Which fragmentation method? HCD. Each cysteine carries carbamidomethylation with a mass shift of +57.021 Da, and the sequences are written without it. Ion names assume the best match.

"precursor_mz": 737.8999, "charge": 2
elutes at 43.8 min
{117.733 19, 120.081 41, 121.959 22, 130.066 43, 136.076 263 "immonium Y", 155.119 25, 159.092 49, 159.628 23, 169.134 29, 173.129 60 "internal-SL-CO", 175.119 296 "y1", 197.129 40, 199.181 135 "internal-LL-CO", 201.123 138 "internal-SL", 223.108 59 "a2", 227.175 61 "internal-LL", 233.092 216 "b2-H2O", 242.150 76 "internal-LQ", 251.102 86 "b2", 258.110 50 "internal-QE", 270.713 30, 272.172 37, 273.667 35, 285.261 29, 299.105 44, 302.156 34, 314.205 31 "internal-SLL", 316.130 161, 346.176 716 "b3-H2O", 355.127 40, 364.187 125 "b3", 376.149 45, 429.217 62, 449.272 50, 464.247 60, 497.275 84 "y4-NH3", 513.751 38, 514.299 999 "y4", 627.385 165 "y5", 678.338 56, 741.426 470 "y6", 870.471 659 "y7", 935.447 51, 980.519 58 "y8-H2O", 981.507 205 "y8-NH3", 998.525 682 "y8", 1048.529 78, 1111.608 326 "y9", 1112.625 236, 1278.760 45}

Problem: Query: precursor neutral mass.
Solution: 1473.785 Da; that is (m/z − 1.00728) times 2.

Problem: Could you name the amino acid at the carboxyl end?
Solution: R = arginine.

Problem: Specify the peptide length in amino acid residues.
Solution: Its length is 12 residues.

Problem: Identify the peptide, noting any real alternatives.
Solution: YSLLQENLPLER
Confidence: 99%

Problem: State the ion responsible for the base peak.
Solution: m/z 514.299 is labelled y4, which refers to the last 4 residues (PLER), charge 1+.

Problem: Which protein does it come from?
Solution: Cyclin-G1 (CCNG1, P51959), residues 162 to 173.